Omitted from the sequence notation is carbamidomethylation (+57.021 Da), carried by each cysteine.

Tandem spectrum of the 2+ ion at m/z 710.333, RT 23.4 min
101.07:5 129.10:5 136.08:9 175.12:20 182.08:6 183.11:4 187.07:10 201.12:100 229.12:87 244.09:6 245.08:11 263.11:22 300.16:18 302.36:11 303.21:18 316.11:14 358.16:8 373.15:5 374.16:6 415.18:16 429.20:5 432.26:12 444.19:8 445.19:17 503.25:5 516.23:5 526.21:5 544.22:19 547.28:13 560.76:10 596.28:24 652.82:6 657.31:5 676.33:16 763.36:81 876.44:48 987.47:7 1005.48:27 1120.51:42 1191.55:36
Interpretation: DLADELSEDEKR (secure, 99%)
Elemental formula: C57H94N16O26; Calculated monoisotopic mass: 1418.6525 Da; Matched intensity: 89%; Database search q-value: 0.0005; From protein: Chaperone protein DnaK (dnaK, O32482); Protein positions: 552-563; Measured neutral mass: 1418.651 Da
Peak assignments:
* 175.12 = y1+
* 303.21 = y2+
* 432.26 = y3+
* 547.28 = y4+
* 676.33 = y5+
* 763.36 = y6+
* 876.44 = y7+
* 1005.48 = y8+
* 503.25 = y8++
* 1120.51 = y9+
* 560.76 = y9++
* 1191.55 = y10+
* 596.28 = y10++
* 652.82 = y11++
* 229.12 = b2+
* 300.16 = b3+
* 415.18 = b4+
* 544.22 = b5+
* 657.31 = b6+
* 987.47 = y8-H2O+
* 526.21 = b5-H2O+
* 201.12 = a2+
* 516.23 = a5+
* 187.07 = int(AD)
* 245.08 = int(DE)
* 316.11 = int(ADE)
* 358.16 = int(DEL)
* 429.20 = int(LADE)
* 445.19 = int(DELS)

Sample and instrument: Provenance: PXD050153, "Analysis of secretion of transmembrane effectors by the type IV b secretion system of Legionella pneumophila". Taxonomy: Legionella pneumophila. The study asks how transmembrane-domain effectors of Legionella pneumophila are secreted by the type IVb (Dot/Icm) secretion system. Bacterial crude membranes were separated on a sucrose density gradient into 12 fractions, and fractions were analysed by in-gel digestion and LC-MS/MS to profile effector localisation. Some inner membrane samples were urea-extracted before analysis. Peptides were produced with trypsin as the protease. Spectra were recorded on Q Exactive using HCD fragmentation.